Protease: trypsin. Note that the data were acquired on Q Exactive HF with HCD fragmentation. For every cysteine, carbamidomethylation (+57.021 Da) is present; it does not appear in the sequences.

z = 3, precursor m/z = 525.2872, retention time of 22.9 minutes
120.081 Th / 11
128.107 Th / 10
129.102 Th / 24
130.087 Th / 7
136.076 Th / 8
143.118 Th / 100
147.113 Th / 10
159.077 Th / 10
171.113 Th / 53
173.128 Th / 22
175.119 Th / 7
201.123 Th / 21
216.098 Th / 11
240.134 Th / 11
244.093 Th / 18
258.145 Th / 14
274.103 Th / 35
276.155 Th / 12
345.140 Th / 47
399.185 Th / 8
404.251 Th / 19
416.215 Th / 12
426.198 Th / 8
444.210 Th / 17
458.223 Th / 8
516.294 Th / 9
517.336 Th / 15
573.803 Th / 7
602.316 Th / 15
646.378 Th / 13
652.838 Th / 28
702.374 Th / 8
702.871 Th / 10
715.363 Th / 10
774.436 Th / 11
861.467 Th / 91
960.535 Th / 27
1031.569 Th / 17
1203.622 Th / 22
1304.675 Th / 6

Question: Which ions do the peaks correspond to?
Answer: 129.102 is y1-H2O; 130.087 is y1-NH3; 143.118 is a2; 147.113 is y1; 159.077 is internal TG; 171.113 is b2; 173.128 is internal VT-CO; 201.123 is internal VT; 216.098 is internal SQ; 244.093 is internal GDA; 258.145 is y2-H2O; 274.103 is internal TGD; 276.155 is y2; 345.140 is internal SQE; 404.251 is y3; 444.210 is internal VSQE; 458.223 is internal SQEL; 516.294 is y9²⁺; 517.336 is y4; 573.803 is y10²⁺; 602.316 is y11²⁺; 646.378 is y5; 652.838 is y12²⁺; 702.374 is y13²⁺; 702.871 is y13²⁺ 13C; 774.436 is y6; 861.467 is y7; 960.535 is y8; 1031.569 is y9; 1203.622 is y11; 1304.675 is y12

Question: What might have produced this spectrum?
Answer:
1) AVVTGDAVSQELKEK: 99%

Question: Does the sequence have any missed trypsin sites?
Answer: The sequence shows 1: after K13.

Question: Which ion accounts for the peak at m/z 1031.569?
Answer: m/z 1031.569 is assigned as y9, that is, the last 9 residues (AVSQELKEK), charge 1+.

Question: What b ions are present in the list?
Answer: b2.

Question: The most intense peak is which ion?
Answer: The peak at m/z 143.118 comes from a2, that is, the first 2 residues (AV), charge 1+, minus CO.